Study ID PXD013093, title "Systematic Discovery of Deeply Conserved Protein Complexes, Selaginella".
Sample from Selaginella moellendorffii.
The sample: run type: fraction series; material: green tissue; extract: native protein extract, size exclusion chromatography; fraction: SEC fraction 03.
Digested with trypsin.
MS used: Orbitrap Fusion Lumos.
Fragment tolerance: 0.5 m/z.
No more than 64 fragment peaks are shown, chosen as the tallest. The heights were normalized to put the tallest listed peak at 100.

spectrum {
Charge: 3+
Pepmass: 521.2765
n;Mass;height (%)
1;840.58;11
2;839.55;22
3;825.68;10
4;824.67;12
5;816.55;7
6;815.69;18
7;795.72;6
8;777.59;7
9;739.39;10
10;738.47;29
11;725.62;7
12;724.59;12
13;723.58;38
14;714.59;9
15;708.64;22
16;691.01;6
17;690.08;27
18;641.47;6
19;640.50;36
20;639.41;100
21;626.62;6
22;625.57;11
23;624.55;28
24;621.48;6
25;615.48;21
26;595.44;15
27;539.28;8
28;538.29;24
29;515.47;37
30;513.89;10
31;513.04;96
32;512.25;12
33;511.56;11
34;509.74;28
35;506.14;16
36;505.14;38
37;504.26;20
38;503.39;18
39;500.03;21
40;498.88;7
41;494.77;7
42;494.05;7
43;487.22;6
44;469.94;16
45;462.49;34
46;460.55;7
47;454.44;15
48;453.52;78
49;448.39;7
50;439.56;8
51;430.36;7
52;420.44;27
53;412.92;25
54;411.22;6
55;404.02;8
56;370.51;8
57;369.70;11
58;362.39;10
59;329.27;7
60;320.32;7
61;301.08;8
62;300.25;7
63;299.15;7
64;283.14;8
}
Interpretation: KPEVGIVTVTDEM[+15.9949]K [99%]
Elemental formula: C67H116N16O24S
Calculated monoisotopic mass: 1560.8069 Da
Error: +0.5 ppm
Backbone bonds with an ion: 5 of 13
Order not fixed by the main ion series: K1-I6, D11-K14
Peak assignments: {"y4": 538.29, "y5 +T": 639.41, "y5^2+": 320.32, "y6 +V": 738.47, "y7 +T": 839.55, "y7^2+": 420.44, "y8^2+ +V": 469.94, "b6": 624.55, "b7 +V": 723.58, "b7^2+": 362.39, "b8 +T": 824.67, "b8^2+": 412.92, "b9^2+ +V": 462.49, "b10^2+ +T": 513.04, "b9-H2O^2+": 453.52, "b13^2+ or y13-H2O^2+": 708.64, "prec-H2O^3+": 515.47, "y4 M+1": 539.28, "b6 M+1": 625.57, "y5 M+1": 640.50, "b7 M+1": 724.59, "y6 M+1": 739.39, "y7 M+1": 840.58}